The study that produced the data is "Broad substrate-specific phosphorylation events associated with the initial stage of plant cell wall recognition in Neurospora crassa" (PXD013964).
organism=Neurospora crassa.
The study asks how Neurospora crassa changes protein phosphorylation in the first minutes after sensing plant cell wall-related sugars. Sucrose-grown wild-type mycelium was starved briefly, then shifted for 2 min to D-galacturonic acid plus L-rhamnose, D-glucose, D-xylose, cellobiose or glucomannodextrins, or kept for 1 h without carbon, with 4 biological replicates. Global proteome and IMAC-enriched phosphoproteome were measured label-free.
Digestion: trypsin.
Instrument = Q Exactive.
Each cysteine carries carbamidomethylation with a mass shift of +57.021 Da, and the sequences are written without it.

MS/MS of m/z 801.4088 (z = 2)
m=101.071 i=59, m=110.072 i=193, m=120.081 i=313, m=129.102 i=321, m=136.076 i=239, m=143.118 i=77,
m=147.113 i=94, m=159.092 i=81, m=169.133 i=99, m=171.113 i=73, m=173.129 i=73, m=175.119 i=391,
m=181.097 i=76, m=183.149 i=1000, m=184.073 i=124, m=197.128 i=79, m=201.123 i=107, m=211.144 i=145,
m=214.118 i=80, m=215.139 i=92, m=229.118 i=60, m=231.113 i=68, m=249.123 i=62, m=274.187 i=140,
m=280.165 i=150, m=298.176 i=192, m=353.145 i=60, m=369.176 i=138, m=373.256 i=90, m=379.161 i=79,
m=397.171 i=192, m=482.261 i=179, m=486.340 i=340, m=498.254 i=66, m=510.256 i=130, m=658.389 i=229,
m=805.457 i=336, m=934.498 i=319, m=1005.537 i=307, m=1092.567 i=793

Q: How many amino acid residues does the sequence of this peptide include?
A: Residues: 15.

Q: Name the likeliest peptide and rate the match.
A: [-17.0265]-QSTPISAEFGDLVVR
Estimated confidence: 99%

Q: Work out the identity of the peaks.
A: imm(Q) 101.07; imm(F) 120.08; int IS-CO 173.13; y1 175.12; int PI-CO 183.15; int IS 201.12; int PI 211.14; int DL 229.12; y2 274.19; int PIS-H2O 280.17; int PIS 298.18; a4 369.18; y3 373.26; b4-H2O 379.16; b4 397.17; a5 482.26; y4 486.34; int PISAE 498.25; b5 510.26; y6 658.39; y7 805.46; y8 934.50; y9 1005.54; y10 1092.57

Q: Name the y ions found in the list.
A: y1, y2, y3, y4, y6, y7, y8, y9 and y10.

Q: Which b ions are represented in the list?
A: b4 and b5.

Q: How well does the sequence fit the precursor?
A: Theoretical m/z 801.4121; mass error -4.1 ppm.

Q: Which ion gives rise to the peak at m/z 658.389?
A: m/z 658.389: y6, the last 6 residues (GDLVVR), charge 1+.